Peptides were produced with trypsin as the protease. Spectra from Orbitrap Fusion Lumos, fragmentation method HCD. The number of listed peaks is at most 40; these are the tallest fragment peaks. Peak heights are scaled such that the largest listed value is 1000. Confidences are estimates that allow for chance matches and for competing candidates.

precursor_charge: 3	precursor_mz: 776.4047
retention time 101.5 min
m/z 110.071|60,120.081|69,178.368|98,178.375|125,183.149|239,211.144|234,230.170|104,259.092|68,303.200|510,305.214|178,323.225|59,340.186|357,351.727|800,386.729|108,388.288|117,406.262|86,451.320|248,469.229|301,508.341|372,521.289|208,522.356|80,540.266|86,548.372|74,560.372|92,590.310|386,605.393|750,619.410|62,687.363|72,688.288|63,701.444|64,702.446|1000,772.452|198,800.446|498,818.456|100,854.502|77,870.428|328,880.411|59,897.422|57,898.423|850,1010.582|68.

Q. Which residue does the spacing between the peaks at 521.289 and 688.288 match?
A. The spacing of 166.999 matches serine (S) with phosphorylation, whose residue mass is 166.998.

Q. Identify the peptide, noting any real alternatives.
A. [+304.2071]-TDS[+79.9663]PLPLEEASTPPGK[+304.2071]
How sure: 0.99

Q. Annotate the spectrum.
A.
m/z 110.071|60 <?>,120.081|69 <?>,178.368|98 <?>,178.375|125 <?>,183.149|239 <int PL-CO>,211.144|234 <int PL>,230.170|104 <?>,259.092|68 <int EE>,303.200|510 <y3 2+>,305.214|178 <cleaved tag>,323.225|59 <?>,340.186|357 <int PLE>,351.727|800 <y4 2+>,386.729|108 <?>,388.288|117 <?>,406.262|86 <b1>,451.320|248 <y1>,469.229|301 <int PLEE>,508.341|372 <y2>,521.289|208 <b2>,522.356|80 <?>,540.266|86 <int PLEEA>,548.372|74 <?>,560.372|92 <?>,590.310|386 <b3-H3PO4>,605.393|750 <y3>,619.410|62 <?>,687.363|72 <b4-H3PO4>,688.288|63 <b3>,701.444|64 <?>,702.446|1000 <y4>,772.452|198 <?>,800.446|498 <b5-H3PO4>,818.456|100 <?>,854.502|77 <?>,870.428|328 <a5>,880.411|59 <b5-H2O>,897.422|57 <?>,898.423|850 <b5>,1010.582|68 <b7-H3PO4>.

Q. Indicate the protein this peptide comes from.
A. Transmembrane protein 115 (Tmem115, Q9WUH1), residues 318 to 333.

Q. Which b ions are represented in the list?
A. b1, b2, b3 and b5.

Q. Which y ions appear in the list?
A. y1, y2, y3 and y4.